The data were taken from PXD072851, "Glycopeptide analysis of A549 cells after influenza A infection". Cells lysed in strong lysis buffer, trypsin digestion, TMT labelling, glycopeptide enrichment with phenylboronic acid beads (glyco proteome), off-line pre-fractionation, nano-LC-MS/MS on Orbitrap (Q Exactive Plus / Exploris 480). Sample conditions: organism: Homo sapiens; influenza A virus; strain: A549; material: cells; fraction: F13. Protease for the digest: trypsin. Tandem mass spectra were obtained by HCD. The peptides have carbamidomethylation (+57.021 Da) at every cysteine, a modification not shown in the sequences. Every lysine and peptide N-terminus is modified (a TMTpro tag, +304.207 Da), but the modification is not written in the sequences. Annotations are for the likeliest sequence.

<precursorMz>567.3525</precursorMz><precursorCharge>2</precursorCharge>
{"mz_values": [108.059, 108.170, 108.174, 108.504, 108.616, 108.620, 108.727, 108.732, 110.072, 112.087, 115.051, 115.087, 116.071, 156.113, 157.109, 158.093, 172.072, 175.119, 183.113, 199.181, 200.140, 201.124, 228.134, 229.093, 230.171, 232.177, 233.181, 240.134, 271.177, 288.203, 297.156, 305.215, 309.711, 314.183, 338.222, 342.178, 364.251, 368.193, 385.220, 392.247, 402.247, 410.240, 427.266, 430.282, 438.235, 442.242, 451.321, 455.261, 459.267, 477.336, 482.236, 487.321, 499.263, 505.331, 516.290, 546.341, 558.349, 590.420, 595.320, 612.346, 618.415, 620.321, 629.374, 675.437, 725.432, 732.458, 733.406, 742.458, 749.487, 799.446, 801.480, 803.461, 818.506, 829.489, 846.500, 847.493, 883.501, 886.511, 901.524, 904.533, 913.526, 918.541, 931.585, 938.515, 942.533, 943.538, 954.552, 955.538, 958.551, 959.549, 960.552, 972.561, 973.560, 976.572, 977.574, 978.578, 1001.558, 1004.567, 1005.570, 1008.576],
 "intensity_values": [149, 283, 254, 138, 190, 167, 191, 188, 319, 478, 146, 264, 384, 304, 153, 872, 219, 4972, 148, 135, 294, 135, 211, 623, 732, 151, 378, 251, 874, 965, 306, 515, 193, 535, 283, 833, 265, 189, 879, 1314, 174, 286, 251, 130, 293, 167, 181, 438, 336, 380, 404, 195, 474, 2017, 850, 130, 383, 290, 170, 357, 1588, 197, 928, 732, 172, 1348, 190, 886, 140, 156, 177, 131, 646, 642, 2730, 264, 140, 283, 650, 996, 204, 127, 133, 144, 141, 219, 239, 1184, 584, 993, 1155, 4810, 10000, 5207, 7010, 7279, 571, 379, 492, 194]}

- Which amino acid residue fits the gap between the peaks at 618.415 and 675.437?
  A difference of 57.022 is observed; it matches glycine (G), residue mass 57.021.

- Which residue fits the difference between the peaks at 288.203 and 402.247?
  Gap: 114.044 | Match: asparagine (N) | Residue mass: 114.043

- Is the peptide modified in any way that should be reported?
  The answer is no.

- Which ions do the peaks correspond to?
  175.119 (y1); 288.203 (y2); 402.247 (y3); 459.267 (y4); 516.290 (y5); 629.374 (y6); 742.458 (y7); 392.247 (b1); 505.331 (b2); 618.415 (b3); 675.437 (b4); 732.458 (b5); 846.500 (b6); 157.109 (y1-H2O); 158.093 (y1-NH3); 271.177 (y2-NH3); 385.220 (y3-NH3); 442.242 (y4-NH3); 499.263 (y5-NH3); 612.346 (y6-NH3); 725.432 (y7-NH3); 487.321 (b2-H2O); 364.251 (a1); 477.336 (a2); 590.420 (a3); 818.506 (a6); 558.349 (precursor-H2O++); 228.134 (int(LGG)); 229.093 (int(GGN)); 342.178 (int(LGGN)); 112.087 (R-NH3 immonium); 305.215 (intact tag)

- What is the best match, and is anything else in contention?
  1. SLLGGNIR [very high, 99%]

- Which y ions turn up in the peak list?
  y1, y2, y3, y4, y5, y6 and y7.

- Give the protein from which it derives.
  Fatty acid CoA ligase Acsl3 (ACSL3, O95573, Homo sapiens), residues 439 to 446.

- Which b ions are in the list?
  b1, b2, b3, b4, b5 and b6.

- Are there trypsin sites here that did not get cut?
  No site was missed.